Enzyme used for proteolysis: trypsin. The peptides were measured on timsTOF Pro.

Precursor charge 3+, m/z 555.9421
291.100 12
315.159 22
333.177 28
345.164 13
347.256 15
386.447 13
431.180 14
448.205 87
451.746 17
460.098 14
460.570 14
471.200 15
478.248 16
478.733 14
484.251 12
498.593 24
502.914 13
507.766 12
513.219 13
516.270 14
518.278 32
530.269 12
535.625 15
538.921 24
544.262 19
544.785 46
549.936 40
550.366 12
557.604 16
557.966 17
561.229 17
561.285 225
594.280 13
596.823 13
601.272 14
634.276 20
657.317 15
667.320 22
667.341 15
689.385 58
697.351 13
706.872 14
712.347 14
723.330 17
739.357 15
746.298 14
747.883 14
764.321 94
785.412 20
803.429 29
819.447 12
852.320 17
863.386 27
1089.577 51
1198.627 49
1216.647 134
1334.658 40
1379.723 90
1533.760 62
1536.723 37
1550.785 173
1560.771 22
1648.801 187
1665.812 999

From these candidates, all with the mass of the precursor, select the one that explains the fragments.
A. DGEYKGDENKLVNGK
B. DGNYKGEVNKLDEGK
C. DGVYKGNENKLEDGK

Chosen: B (DGNYKGEVNKLDEGK).

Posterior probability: 0.99
Peak assignments: 333.177 y3+; 431.180 y4-NH3+; 448.205 y4+; 451.746 y8++; 498.593 y13+++; 507.766 y9-NH3++; 516.270 y9++; 544.262 y5-NH3+; 544.785 y10++; 549.936 p-H2O+++; 561.229 b5-NH3+; 561.285 y5+; 667.320 b12++; 689.385 y6+; 723.330 b13-NH3++; 746.298 b7-H2O+; 764.321 b7+; 785.412 y7-H2O+; 803.429 y7+; 863.386 b8+; 1198.627 y11-H2O+; 1216.647 y11+; 1379.723 y12+; 1533.760 y14-NH3+; 1550.785 y14+; 1665.812 p+